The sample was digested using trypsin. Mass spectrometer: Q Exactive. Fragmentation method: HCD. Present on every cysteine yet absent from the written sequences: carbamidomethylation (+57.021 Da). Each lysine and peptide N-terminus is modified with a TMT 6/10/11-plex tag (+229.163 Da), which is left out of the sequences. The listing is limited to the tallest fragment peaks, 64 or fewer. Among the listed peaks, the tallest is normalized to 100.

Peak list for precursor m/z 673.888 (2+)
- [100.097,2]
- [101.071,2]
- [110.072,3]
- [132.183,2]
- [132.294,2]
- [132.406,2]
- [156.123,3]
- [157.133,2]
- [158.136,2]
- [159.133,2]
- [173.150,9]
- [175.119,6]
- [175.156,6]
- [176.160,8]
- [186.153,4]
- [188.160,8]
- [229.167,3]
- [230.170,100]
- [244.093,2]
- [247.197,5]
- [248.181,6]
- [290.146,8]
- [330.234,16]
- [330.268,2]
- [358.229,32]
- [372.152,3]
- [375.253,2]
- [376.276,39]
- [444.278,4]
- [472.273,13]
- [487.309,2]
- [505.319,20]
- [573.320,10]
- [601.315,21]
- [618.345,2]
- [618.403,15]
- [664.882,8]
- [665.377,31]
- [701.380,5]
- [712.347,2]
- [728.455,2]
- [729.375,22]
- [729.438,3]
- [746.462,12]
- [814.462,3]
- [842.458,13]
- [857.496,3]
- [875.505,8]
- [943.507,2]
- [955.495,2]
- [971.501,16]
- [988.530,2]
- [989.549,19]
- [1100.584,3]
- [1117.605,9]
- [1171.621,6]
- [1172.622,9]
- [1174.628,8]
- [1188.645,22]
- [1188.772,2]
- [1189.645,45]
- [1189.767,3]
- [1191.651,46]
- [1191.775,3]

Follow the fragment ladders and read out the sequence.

Precursor m/z = 673.888, charge = 2+, neutral mass = 1345.761 Da.

y series (read from the C-terminus; start 19.018, water plus a proton):
y1 376.276: +357.258 = K(+229.16)
y2 505.319: +129.043 = E
y3 618.403: +113.084 = L/I
y4 746.462: +128.059 = Q
y5 875.505: +129.043 = E
y6 989.549: +114.044 = N
From the last y ion up to MH+: 357.22 = Q with the terminal +229.16

Reading from the N-terminal end, the b series starts at a proton (1.007):
b1 358.229: +357.222 = Q with the terminal +229.16
b2 472.273: +114.044 = N
b3 601.315: +129.042 = E
b4 729.375: +128.060 = Q
b5 842.458: +113.083 = L/I
b6 971.501: +129.043 = E
Gap from the last b ion to MH+ - H2O: 357.26 = K(+229.16)

Peptide match QNEQLEK; calc. mass 1345.761 Da. Note that the steps do not separate L from I.

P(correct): 99%
Peaks accounted for: 101.071 imm(Q), 230.170 cleaved tag, 244.093 int NE, 330.234 a_1, 358.229 b_1, 372.152 int NEQ, 376.276 y_1, 444.278 a_2, 472.273 b_2, 487.309 y_2-H2O, 505.319 y_2, 573.320 a_3, 601.315 b_3, 618.403 y_3, 664.882 prec-H2O(2+), 665.377 prec-NH3(2+), 701.380 a_4, 712.347 b_4-NH3, 728.455 y_4-H2O, 729.375 b_4, 729.438 y_4-NH3, 746.462 y_4, 814.462 a_5, 842.458 b_5, 857.496 y_5-H2O, 875.505 y_5, 943.507 a_6, 971.501 b_6, 989.549 y_6